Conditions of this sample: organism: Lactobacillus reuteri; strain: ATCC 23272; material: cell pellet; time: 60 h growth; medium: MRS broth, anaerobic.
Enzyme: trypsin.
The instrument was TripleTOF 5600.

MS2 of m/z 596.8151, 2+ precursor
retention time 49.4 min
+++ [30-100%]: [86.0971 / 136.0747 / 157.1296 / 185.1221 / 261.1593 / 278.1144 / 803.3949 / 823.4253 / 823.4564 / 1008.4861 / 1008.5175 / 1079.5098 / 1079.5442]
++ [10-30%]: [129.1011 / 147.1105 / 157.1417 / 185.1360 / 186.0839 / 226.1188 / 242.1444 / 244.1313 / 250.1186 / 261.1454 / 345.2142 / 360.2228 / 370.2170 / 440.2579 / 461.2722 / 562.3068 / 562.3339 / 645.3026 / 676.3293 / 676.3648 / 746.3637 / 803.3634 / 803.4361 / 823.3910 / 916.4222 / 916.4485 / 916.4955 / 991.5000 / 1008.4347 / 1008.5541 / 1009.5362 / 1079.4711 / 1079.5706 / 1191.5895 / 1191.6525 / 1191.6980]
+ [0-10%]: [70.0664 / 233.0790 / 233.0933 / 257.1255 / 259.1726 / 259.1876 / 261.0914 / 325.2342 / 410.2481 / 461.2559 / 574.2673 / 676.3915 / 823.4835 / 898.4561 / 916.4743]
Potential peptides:
* IAGQFNTTVNK | secure
Mods: none; Precursor mass error: -7.7 ppm; Matched intensity: 41%; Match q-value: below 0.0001; Protein: Peptidoglycan hydrolase (Lreu_1853, A5VML7); Protein positions: 335-345; Precursor neutral mass: 1191.616 Da; Order not shown by the fragments: none
Ions assigned: 86.0971 is L/I immonium, 129.1011 is y1-H2O, 147.1105 is y1, 157.1296 is a2, 185.1221 is b2, 242.1444 is b3, 244.1313 is y2-NH3, 257.1255 is int AGQ, 261.1593 is y2, 360.2228 is y3, 370.2170 is b4, 461.2722 is y4, 562.3068 is y5, 676.3648 is y6, 823.4253 is y7, 991.5000 is y9-NH3, 1008.5175 is y9, 1009.5362 is y9+i, 1079.5442 is y10
Further peaks fit a co-eluting peptide: YNLGTADNPTK (2+), giving 278.1144 is b2, 345.2142 is y3, 746.3637 is y7, 803.3949 is y8, 916.4743 is y9